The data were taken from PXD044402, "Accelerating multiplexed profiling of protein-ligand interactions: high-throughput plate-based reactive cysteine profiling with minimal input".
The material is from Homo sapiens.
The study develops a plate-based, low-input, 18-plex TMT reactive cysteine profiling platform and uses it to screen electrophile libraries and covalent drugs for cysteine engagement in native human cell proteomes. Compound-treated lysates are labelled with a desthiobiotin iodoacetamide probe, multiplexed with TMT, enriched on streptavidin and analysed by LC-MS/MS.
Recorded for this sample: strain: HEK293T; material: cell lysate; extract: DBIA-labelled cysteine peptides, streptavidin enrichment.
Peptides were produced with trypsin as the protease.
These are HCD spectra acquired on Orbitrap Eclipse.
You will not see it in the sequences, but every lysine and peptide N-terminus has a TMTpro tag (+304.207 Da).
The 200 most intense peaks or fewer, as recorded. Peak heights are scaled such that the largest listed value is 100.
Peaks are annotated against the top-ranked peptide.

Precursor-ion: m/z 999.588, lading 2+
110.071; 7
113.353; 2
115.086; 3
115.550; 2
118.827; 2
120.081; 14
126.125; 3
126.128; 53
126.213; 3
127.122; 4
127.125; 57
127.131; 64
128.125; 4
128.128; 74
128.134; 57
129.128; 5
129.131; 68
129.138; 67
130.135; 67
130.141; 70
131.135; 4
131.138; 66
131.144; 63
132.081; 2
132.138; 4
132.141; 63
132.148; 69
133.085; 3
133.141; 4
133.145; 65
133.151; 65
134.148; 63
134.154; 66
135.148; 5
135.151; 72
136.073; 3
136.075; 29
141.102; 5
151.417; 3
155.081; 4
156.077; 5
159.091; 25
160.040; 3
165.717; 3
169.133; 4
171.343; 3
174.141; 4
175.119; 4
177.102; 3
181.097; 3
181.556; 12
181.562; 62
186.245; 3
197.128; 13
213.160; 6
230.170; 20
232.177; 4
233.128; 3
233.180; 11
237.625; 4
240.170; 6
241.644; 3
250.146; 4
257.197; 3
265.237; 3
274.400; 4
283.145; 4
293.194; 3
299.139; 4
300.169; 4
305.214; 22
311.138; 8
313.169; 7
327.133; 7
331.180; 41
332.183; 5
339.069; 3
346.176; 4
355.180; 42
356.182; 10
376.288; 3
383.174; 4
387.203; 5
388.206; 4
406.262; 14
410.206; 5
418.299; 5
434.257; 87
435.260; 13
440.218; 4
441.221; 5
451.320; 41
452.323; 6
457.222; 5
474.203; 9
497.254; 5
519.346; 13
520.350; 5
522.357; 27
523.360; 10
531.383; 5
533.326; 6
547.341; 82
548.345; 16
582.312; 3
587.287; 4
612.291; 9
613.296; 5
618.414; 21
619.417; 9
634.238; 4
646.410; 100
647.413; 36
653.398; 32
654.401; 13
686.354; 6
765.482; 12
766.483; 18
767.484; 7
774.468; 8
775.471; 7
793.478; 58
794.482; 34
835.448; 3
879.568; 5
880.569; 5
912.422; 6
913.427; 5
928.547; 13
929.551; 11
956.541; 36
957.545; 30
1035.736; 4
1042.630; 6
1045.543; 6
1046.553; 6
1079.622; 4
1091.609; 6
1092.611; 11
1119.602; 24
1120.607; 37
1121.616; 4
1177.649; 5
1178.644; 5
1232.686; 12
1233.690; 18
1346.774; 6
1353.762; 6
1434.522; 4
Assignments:
451.320 → y1
522.357 → y2
653.398 → y3
766.483 → y4
879.568 → y5
1042.630 → y6
434.257 → b1
547.341 → b2
646.410 → b3
793.478 → b4
956.541 → b5
1119.602 → b6
1232.686 → b7
406.262 → a1
519.346 → a2
618.414 → a3
765.482 → a4
928.547 → a5
1091.609 → a6
213.160 → int(LV)
283.145 → int(FY-CO)
299.139 → int(YY-CO)
311.138 → int(FY)
327.133 → int(YY)
410.206 → int(VFY)
440.218 → int(YYL)
474.203 → int(FYY)
587.287 → int(FYYL)
120.081 → immonium F
136.075 → immonium Y
305.214 → tag ion
126.125 → reporter
126.128 → reporter
127.122 → reporter
127.125 → reporter
127.131 → reporter
128.125 → reporter
128.128 → reporter
128.134 → reporter
129.128 → reporter
129.131 → reporter
129.138 → reporter
130.135 → reporter
130.141 → reporter
131.135 → reporter
131.138 → reporter
131.144 → reporter
132.138 → reporter
132.141 → reporter
132.148 → reporter
133.141 → reporter
133.145 → reporter
133.151 → reporter
134.148 → reporter
134.154 → reporter
135.148 → reporter
135.151 → reporter
435.260 → b1 M+1
452.323 → y1 M+1
520.350 → a2 M+1
523.360 → y2 M+1
548.345 → b2 M+1
619.417 → a3 M+1
647.413 → b3 M+1
654.401 → y3 M+1
767.484 → y4 M+1
794.482 → b4 M+1
880.569 → y5 M+1
929.551 → a5 M+1
957.545 → b5 M+1
1233.690 → b7 M+1
ID: ELVFYYLIMAK (99%)
Mods: only the fixed ones
Monoisotopic mass: 1997.1557 Da
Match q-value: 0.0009
From protein: Alpha-2-macroglobulin (A2M, Q7SIH1)
Observed mass: 1997.161 Da
Residues the ladder does not order: none